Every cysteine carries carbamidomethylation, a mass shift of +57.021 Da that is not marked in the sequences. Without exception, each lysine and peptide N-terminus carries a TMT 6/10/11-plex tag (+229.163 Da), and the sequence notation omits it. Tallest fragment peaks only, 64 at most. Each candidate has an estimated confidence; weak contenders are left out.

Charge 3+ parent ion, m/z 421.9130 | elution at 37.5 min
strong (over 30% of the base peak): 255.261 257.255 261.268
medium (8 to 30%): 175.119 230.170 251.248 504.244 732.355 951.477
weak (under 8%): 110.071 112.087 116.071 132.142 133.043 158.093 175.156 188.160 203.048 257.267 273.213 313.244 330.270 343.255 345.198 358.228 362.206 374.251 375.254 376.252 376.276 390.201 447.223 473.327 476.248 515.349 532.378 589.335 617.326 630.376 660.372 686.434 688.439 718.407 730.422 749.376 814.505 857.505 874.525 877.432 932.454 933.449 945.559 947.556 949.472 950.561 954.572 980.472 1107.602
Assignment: CGGIDKR (firm)
Modifications: only the fixed ones; Chemical formula: C47[13C]8H96N14[15N]2O15S; Calculated monoisotopic mass: 1262.7171 Da; Error: +0.1 ppm; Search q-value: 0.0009; Source protein: Elongation factor 1-alpha (EF1-alpha, Q6BD10); Protein positions: 31-37; Protein's organism: Mytilus galloprovincialis
Annotated peaks:
* 112.09 = immonium R-NH3
* 133.04 = immonium C(cam)
* 158.09 = y1-NH3
* 175.12 = y1
* 230.17 = tag ion
* 362.21 = a1
* 390.20 = b1
* 447.22 = b2
* 476.25 = a3
* 504.24 = b3
* 515.35 = y2-NH3
* 532.38 = y2
* 589.34 = a4
* 617.33 = b4
* 630.38 = y3-NH3
* 732.36 = b5
* 857.51 = y6-NH3
* 874.53 = y6

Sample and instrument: The sample is from Mytilus galloprovincialis. Experimental condition: run type: fraction series; material: gills; mixed conditions: control, solvent control (acetone) and TDCPP 10 µg/L at 7 and 28 days; extract: high pH reversed-phase peptide fraction; fraction: fraction 5. For digestion, trypsin was used. Acquired on LTQ Orbitrap Elite.